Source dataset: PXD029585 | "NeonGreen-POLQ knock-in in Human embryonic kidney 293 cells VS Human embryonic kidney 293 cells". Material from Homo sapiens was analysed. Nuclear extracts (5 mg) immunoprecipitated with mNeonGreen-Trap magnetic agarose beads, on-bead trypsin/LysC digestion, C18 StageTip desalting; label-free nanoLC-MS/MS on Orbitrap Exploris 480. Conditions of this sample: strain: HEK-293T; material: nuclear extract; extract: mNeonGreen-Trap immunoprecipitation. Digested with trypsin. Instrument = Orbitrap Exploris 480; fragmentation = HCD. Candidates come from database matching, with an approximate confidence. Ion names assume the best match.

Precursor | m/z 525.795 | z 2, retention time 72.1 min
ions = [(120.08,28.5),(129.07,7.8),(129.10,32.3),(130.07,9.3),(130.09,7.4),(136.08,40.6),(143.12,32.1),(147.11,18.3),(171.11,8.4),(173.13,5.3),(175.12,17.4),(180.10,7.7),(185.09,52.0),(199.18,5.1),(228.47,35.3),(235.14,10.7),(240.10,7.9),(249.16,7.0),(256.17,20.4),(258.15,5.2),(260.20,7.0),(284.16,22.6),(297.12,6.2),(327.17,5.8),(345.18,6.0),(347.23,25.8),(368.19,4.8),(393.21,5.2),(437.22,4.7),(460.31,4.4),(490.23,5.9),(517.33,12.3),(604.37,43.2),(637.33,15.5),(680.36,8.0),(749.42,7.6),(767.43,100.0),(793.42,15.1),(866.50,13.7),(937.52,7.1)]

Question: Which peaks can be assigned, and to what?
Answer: y1 147.11 | y2 260.20 | y3 347.23 | y4 460.31 | y5 517.33 | y6 604.37 | y7 767.43 | y8 866.50 | b2 185.09 | b3 284.16 | y1-H2O 129.10 | y1-NH3 130.09 | y7-H2O 749.42 | a3 256.17 | int AV-CO 143.12 | int AV 171.11 | int SGI 258.15 | Imm-Y 136.08

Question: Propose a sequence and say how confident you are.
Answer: (+42.01)-AAVYSGISLK (prob. 99%)